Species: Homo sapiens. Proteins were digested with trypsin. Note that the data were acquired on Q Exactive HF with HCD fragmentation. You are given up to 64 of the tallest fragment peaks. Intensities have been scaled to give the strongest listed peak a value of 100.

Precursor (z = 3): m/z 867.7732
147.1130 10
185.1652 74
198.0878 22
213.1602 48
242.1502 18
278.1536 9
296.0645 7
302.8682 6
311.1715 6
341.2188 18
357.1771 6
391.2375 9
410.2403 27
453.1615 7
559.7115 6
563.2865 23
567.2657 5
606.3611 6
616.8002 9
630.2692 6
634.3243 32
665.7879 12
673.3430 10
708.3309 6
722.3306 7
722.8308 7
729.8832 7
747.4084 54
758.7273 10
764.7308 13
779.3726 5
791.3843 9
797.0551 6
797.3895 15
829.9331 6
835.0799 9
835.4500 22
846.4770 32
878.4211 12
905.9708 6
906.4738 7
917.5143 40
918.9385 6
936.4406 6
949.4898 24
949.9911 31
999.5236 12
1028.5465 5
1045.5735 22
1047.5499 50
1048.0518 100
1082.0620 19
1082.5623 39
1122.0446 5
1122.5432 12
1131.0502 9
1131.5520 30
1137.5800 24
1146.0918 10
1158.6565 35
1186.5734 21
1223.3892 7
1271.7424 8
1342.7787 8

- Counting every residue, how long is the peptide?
  The peptide is 24 residues long.

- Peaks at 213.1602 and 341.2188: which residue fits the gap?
  They sit 128.0586 apart, and that matches glutamine (Q) (residue mass 128.0586).

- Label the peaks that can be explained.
  147.1130 y1 +K
278.1536 y2 +M
391.2375 y3 +L
563.2865 y5 +GD
634.3243 y6 +A
747.4084 y7 +I
846.4770 y8 +V
917.5143 y9 +A
1045.5735 y10 +Q
1158.6565 y11 +L
1271.7424 y12 +I
1342.7787 y13 +A
905.9708 y17++
949.4898 y18++ +S
1047.5499 y20++ +PV
1131.0502 y21++ +S(+79.97)
797.0551 y22+++ +Q
213.1602 b2 +VL
341.2188 b3 +Q
630.2692 b11++
665.7879 b12++ +A
722.3306 b13++ +I
878.4211 b16++ +LQA
1028.5465 y10-NH3
1082.0620 y21-H3PO4++
1122.0446 y21-H2O++
1122.5432 y21-NH3++
1146.0918 y22-H3PO4++
1186.5734 y22-NH3++
410.2403 b4-H3PO4
606.3611 b6-H3PO4
616.8002 b12-H3PO4++
673.3430 b13-H3PO4++
729.8832 b14-H3PO4++
185.1652 a2
242.1502 int. LQ
296.0645 int. QS(+79.97)
357.1771 int. IAGD
722.8308 b13++ iso1
797.3895 y22+++ iso1
906.4738 y17++ iso1
949.9911 y18++ iso1
1048.0518 y20++ iso1
1082.5623 y21-H3PO4++ iso1

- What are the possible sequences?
  VLQS(+79.97)PVSSEDHAILQAVIAGDLMK - almost certain